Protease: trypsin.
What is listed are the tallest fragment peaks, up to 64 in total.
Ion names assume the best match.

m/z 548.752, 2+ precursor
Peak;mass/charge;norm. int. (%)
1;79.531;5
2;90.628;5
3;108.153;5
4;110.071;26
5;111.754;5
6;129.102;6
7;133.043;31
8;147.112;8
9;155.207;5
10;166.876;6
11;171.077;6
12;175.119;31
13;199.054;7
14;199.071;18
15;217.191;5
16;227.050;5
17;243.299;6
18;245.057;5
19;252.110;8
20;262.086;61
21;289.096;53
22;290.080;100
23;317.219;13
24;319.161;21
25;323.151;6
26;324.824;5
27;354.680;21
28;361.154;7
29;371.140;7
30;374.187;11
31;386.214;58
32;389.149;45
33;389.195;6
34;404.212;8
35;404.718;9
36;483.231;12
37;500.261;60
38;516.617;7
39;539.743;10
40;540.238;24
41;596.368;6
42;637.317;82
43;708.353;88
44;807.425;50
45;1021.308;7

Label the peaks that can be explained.
| m/z | ion |
|---|---|
| 175.119 | y1 +R |
| 386.214 | y3 +PN |
| 500.261 | y4 +N |
| 637.317 | y5 +H |
| 319.161 | y5 2+ |
| 708.353 | y6 +A |
| 354.680 | y6 2+ |
| 807.425 | y7 +V |
| 404.212 | y7 2+ |
| 290.080 | b2 +C[Carbamidomethyl]E |
| 389.149 | b3 +V |
| 483.231 | y4-NH3 |
| 371.140 | b3-H2O |
| 133.043 | a1 |
| 262.086 | a2 |
| 361.154 | a3 |
| 539.743 | prec-H2O 2+ |
| 540.238 | prec-NH3 2+ |
| 252.110 | internal HN |
| 110.071 | immonium H |

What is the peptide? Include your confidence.
C[Carbamidomethyl]EVAHNPNR 99%

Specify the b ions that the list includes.
b2 and b3.

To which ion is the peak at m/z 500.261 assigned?
The identity of the m/z 500.261 peak is y4: the last 4 residues (NPNR), charge 1+.

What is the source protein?
Peptidyl-prolyl cis-trans isomerase (F7218_03255, A0A221J901, Helicobacter pylori), residues 88 to 96.